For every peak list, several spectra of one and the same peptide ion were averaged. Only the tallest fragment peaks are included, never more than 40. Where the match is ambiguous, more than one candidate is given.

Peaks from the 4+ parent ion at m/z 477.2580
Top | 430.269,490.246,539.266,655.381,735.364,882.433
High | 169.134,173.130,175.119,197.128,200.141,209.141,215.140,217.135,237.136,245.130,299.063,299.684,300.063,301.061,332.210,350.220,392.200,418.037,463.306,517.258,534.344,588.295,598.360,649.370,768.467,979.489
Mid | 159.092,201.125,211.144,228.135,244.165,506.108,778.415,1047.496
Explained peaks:
  430.269 y4
  598.360 y6
  299.684 y6^2
  655.381 y7
  768.467 y8
  237.136 b2
  350.220 b3
  463.306 b4
  534.344 b5
  649.370 b6
  778.415 b7
  332.210 b3-18
  209.141 a2
Call: HVLLADETVC(+57.02)IGPAPSVK, probability 99%
Modified residues: carbamidomethylation on C10
Monoisotopic mass: 1905.0030 Da
Protein's organism: Escherichia coli
Stretches of unproven order: H1-V2, T8-C10, P13-A14, P15-K18

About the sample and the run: Derived from Escherichia coli. Peptide fragmentation: HCD.